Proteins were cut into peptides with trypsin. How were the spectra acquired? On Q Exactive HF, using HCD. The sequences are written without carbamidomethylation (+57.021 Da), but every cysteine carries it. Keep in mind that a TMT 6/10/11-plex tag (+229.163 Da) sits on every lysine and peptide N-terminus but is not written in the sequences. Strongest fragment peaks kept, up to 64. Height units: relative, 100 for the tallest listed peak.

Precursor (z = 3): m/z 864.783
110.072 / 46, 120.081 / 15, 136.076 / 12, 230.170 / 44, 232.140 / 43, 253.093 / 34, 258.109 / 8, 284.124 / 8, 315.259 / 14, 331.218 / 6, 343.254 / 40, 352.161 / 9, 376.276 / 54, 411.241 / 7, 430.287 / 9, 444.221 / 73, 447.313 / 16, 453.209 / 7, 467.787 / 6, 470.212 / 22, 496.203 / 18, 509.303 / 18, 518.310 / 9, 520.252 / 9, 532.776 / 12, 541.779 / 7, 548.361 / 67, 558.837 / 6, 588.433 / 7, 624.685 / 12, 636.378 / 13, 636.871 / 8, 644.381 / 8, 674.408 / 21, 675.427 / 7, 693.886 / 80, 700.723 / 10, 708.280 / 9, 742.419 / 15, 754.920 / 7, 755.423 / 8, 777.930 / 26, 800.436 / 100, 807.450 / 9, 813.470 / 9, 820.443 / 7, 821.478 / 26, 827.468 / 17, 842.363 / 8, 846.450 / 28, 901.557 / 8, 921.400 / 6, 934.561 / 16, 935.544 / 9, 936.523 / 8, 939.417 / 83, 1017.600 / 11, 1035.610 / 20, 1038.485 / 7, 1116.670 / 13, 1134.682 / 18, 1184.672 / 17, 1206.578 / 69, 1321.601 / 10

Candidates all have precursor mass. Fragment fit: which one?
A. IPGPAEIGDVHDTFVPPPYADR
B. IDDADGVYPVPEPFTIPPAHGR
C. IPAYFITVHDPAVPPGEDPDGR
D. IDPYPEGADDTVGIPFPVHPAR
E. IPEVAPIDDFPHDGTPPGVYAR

C (IPAYFITVHDPAVPPGEDPDGR). Matching the b and y ions to the spectrum gives 1 for A, 2 for B, 18 for C, 1 for D and 1 for E.

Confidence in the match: 99%
Ion assignments: 110.07 [immonium H] | 120.08 [immonium F] | 136.08 [immonium Y] | 230.17 [whole tag] | 232.14 [y2] | 253.09 [int(HD)] | 284.12 [int(DPA)] | 315.26 [a1] | 343.25 [b1] | 352.16 [int(VHD)] | 444.22 [y4] | 453.21 [int(TVHD)] | 470.21 [y9²⁺] | 496.20 [int(PPGED)] | 636.38 [b9²⁺] | 674.41 [b4] | 693.89 [b10²⁺] | 777.93 [b12²⁺] | 821.48 [b5] | 827.47 [b13²⁺] | 842.36 [y8] | 921.40 [y9-H2O] | 934.56 [b6] | 939.42 [y9] | 1017.60 [b7-H2O] | 1035.61 [b7] | 1038.49 [y10] | 1116.67 [b8-H2O] | 1134.68 [b8] | 1206.58 [y12] | 1321.60 [y13]
Probably mixed in: AIETYQEAASLPDAPTDLVK, charge 3, m/z 864.14; its peaks: 376.28 [y1] | 588.43 [y3] | 644.38 [b4] | 807.45 [b5] | 901.56 [y6] | 1184.67 [y9]